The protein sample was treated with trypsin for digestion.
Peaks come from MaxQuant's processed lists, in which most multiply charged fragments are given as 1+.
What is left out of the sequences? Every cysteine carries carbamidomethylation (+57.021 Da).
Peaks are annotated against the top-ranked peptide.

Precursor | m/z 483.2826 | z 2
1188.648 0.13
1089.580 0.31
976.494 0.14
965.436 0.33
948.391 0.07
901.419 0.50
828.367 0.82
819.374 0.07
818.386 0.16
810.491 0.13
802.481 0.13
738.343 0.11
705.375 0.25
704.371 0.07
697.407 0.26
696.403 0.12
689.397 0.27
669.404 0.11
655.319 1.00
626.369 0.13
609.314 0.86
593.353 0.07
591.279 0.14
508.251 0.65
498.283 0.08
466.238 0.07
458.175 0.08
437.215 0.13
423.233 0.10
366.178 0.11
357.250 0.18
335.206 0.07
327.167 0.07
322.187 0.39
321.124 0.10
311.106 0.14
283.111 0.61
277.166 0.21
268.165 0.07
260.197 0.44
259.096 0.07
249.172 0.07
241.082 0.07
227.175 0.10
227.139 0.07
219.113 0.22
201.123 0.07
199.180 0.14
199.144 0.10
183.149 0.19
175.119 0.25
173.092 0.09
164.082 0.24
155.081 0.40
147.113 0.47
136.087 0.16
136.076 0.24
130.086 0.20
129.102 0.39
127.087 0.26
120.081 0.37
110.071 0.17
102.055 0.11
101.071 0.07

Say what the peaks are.
y1 = 147.113, y2 = 260.197, y3 = 357.250, y6 = 689.397, y7 = 802.481, b1 = 164.082, b2 = 277.166, b5 = 609.314, y1-H2O = 129.102, y1-NH3 = 130.086, a1 = 136.087, a2 = 249.172, immonium Q = 101.071, immonium H = 110.071, immonium F = 120.081

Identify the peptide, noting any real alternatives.
(+26)-HLFGQPIK
Probability correct: 85%
Alternatives: none

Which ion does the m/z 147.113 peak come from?
The ion at m/z 147.113 is y1, corresponding to the last residue (K), charge 1+.

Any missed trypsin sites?
Zero missed sites.